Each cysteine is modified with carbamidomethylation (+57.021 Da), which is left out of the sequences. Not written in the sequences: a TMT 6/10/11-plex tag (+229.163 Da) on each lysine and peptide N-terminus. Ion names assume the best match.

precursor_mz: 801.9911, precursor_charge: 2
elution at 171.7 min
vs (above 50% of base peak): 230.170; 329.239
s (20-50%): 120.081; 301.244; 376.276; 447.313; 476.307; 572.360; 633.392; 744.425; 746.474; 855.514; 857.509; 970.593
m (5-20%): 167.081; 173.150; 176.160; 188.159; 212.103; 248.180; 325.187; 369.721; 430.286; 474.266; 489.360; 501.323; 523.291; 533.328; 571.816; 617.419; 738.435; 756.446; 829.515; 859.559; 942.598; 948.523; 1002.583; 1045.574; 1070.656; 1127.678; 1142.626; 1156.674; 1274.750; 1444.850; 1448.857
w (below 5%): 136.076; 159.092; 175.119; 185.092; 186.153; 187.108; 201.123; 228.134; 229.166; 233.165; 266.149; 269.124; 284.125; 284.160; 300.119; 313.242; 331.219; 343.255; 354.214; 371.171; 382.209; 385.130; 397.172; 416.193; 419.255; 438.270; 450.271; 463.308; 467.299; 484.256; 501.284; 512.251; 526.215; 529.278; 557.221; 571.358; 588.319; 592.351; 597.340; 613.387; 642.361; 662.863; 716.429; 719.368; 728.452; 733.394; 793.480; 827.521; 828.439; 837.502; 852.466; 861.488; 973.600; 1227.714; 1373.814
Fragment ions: 376.276 is y(1), 447.313 is y(2), 633.392 is y(3), 746.474 is y(4), 859.559 is y(5), 430.286 is y(5)++, 973.600 is y(6), 1070.656 is y(7), 1127.678 is y(8), 1274.750 is y(9), 329.239 is b(1), 476.307 is b(2), 533.328 is b(3), 744.425 is b(5), 857.509 is b(6), 970.593 is b(7), 1156.674 is b(8), 1227.714 is b(9), 301.244 is a(1), 716.429 is a(5), 829.515 is a(6), 942.598 is a(7), 793.480 is p-NH3++, 212.103 is internal-PN, 228.134 is internal-NL, 269.124 is internal-GPN, 325.187 is internal-PNL, 382.209 is internal-GPNL, 416.193 is internal-FGPN, 438.270 is internal-PNLL, 120.081 is Imm-F, 159.092 is Imm-W, 230.170 is tag ion
Peptide: VFGPNLLWAK (prob. 99%)
Calculated monoisotopic mass: 1601.9699 Da
Precursor mass error: -1.4 ppm
Share of listed intensity explained: 59%
Bonds covered: 9 of 9
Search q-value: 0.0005
Protein's organism: Homo sapiens
Precursor neutral mass: 1601.968 Da
Order not fixed by the main ion series: none

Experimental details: The sample was obtained from Homo sapiens. Experimental condition: material: lung tissue; clinical group: never-smoker lung adenocarcinoma without EGFR or ALK alteration; extract: tryptic peptides, high-pH reversed-phase fraction, global proteome; fraction: 11. Peptides were produced with trypsin as the protease. Spectra were recorded on Q Exactive using HCD fragmentation.